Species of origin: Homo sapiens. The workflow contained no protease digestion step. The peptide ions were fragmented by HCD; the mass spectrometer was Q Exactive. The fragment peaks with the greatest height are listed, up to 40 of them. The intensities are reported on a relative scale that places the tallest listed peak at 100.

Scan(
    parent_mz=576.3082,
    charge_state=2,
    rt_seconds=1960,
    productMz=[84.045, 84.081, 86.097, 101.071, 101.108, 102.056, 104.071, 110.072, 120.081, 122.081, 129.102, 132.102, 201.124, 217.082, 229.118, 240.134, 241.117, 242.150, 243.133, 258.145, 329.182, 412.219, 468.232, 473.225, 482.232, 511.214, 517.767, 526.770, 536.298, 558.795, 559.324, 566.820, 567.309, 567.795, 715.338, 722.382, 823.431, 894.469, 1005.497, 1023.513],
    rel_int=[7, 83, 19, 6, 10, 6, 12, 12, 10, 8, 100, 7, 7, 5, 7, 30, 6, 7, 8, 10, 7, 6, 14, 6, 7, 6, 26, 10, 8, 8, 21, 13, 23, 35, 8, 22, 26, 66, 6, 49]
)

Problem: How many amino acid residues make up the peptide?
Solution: 10 residues.

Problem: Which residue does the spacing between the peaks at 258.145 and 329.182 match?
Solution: The gap equals 71.037 and corresponds to alanine (A), which has a residue mass of 71.037.

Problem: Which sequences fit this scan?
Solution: KEATYGERVV [99%]

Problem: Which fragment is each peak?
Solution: [(84.05, "Imm-E-H2O"), (84.08, "Imm-K-NH3"), (101.11, "a1"), (102.06, "Imm-E"), (240.13, "b2-H2O"), (241.12, "b2-NH3"), (258.15, "b2"), (329.18, "b3"), (412.22, "y7++"), (468.23, "b8++"), (517.77, "b9++"), (559.32, "y5"), (567.80, "precursor-NH3++"), (722.38, "y6"), (823.43, "y7"), (894.47, "y8"), (1005.50, "y9-H2O"), (1023.51, "y9")]